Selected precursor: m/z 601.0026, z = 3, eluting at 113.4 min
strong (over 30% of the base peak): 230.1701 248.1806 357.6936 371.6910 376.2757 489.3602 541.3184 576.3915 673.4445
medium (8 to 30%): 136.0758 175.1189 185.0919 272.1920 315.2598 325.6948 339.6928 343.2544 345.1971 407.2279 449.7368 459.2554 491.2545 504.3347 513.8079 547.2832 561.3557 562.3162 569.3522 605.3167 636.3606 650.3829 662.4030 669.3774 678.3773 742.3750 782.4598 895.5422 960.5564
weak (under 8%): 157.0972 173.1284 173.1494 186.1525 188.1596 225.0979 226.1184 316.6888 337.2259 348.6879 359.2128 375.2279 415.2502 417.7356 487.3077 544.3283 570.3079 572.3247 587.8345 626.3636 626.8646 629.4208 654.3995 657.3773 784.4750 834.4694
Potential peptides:
  [TMT6plex]-LM[Oxidation]DHVGTEPSIK[TMT6plex]	0.99
Modified residues: a TMT 6/10/11-plex tag on the N-terminus, oxidation on M2 and a TMT 6/10/11-plex tag on K12 | Formula: C73[13C]8H135N17[15N]2O24S | Error: +0.1 ppm | Intensity explained: 51% | Bonds covered: 9 of 11 | Taxon: Homo sapiens | Measured neutral mass: 1799.986 Da
Ions assigned: whole tag 230.1701; y(4) 673.4445; y(1) 376.2757; b(3)-CH4SO 541.3184; b(4)^2 371.6910; y(3) 576.3915; y(2) 489.3602; b(4)-CH4SO 678.3773; b(3) 605.3167; b(4) 742.3750; b(1) 343.2544; y(7) 960.5564; b(7)-H2O^2 491.2545; a(1) 315.2598; b(6)^2 449.7368; y(4)^2 337.2259; y(5)-H2O 784.4750; b(6)-CH4SO 834.4694

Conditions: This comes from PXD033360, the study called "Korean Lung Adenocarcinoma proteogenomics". The sample was prepared from Homo sapiens. Experimental condition: material: lung tissue; clinical group: never-smoker lung adenocarcinoma without EGFR or ALK alteration; extract: tryptic peptides, high-pH reversed-phase fraction, global proteome; fraction: 20. The peptides result from digestion with trypsin. The mass spectrometer used was Q Exactive, with HCD as the fragmentation method.